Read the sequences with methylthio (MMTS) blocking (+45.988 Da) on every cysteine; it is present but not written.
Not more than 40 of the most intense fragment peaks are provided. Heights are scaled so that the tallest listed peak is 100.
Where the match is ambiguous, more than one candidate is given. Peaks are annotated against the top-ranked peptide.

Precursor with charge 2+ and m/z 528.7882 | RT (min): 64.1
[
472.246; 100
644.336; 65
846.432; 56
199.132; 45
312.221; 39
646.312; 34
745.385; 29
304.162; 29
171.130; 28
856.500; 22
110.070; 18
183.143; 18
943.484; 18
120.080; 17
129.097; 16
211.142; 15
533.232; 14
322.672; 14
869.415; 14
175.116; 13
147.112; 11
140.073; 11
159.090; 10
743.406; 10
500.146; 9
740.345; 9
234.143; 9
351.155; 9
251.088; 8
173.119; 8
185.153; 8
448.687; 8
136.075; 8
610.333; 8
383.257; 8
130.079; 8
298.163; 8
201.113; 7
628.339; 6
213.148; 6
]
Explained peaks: [(175.116, "y1"), (211.142, "b2"), (304.162, "y2"), (472.246, "y8^2+"), (533.232, "y4"), (646.312, "y5"), (745.385, "y6"), (846.432, "y7"), (943.484, "y8")]
Sequences that fit:
#1 LPTVLNDER, secure, 99%
Chemical formula: C45H77N13O16
Calculated monoisotopic mass: 1055.5611 Da
Precursor mass error: +0.7 ppm
Explained intensity: 40%
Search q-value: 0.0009
Protein: GLOBIN domain-containing protein (HPBE_LOCUS14405, A0A183G022)
Location: 69-77

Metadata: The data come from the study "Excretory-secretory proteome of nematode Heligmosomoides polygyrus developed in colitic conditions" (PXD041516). Sampled organism(s): Heligmosomoides polygyrus bakeri. Sample conditions: material: excretory-secretory products; time: L4 stage (6 days post infection). Proteins were proteolysed with trypsin. The measurements were made on LTQ Orbitrap Elite.